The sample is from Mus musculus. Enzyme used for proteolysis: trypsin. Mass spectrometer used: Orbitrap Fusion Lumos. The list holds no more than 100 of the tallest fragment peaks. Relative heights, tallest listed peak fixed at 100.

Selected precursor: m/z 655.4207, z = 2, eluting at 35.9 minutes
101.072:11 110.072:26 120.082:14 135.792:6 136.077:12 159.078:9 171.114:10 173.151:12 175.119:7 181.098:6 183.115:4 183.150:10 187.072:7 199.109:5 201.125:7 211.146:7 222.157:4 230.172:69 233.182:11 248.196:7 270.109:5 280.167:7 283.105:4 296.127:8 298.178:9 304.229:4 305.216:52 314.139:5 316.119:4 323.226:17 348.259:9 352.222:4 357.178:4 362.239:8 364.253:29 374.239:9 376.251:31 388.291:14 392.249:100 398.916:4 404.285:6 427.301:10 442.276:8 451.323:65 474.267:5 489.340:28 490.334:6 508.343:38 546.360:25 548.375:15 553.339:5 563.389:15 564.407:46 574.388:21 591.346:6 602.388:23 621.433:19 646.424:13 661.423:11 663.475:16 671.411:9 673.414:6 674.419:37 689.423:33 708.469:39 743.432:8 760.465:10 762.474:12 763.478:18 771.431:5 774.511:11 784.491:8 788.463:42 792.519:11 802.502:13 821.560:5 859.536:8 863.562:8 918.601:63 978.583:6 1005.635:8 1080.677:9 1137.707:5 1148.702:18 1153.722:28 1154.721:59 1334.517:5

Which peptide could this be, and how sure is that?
{"[TMTpro]-SPLSLGK[TMTpro]": 0.95}

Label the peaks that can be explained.
y1 451.323, y2 508.343, y3 621.433, y4 708.469, y5 821.560, y6 918.601, b1 392.249, b3 602.388, b4 689.423, b5 802.502, b6 859.536, y2-H2O 490.334, b4-H2O 671.411, b5-H2O 784.491, a1 364.253, a3 574.388, a4 661.423, a5 774.511, p-H2O^2+ 646.424, internal PLS-H2O 280.167, internal PLS 298.178, tag ion 305.216

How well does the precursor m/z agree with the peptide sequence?
Using the theoretical m/z of 655.4204, one obtains an error of +0.5 ppm.

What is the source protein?
Voltage-dependent R-type calcium channel subunit alpha-1E (Cacna1e, Q61290), residues 873 to 879.

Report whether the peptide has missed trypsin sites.
Missed sites: 0.